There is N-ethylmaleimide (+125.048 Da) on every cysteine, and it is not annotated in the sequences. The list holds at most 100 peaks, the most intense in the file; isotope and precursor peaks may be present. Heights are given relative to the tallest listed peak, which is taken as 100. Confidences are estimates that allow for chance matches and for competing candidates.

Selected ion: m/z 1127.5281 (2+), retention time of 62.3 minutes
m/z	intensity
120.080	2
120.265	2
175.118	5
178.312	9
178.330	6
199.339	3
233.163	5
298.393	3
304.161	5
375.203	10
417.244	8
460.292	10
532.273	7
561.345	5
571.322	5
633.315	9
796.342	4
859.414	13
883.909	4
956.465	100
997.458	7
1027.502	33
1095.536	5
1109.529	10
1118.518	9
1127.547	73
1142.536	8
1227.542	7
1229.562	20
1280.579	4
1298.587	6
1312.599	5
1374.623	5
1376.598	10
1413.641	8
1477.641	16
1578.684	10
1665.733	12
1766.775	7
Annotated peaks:
- 175.12: y1
- 304.16: y2
- 417.24: y3
- 532.27: y4
- 633.32: y5
- 859.41: y7
- 956.47: y8
- 1027.50: y9
- 1142.54: y10
- 1229.56: y11
- 1376.60: y12
- 1477.64: y13
- 1578.68: y14
- 1665.73: y15
- 1766.78: y16
- 997.46: y19²⁺
- 375.20: b4
- 1227.54: b12
- 1298.59: b13
- 1312.60: y12-CH4SO
- 1413.64: y13-CH4SO
- 571.32: b6-H2O
- 1280.58: b13-H2O
- 233.16: a2
- 1095.54: p-CH4SO²⁺
- 1118.52: p-H2O²⁺
- 120.08: Imm-F
Putative peptide: LFGGLTSTTM(ox)SDAPPETDIER
Confidence: 99%
Modifications: oxidation on M10
Formula: C95H152N24O37S
Calculated monoisotopic mass: 2253.0471 Da
Explained intensity: 72%
Bond coverage: 17 of 20
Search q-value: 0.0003
Species: Rhodotorula toruloides
Residues the ladder does not order: L1-F2, P15-E16

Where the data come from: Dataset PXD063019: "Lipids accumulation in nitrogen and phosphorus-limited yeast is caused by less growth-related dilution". The study covers Yarrowia lipolytica and Rhodotorula toruloides. Conditions of this sample: strain: IFO0880; material: cells; method: label-free data-dependent acquisition, Orbitrap Fusion Lumos. The protease used was trypsin. Fragmentation type: HCD.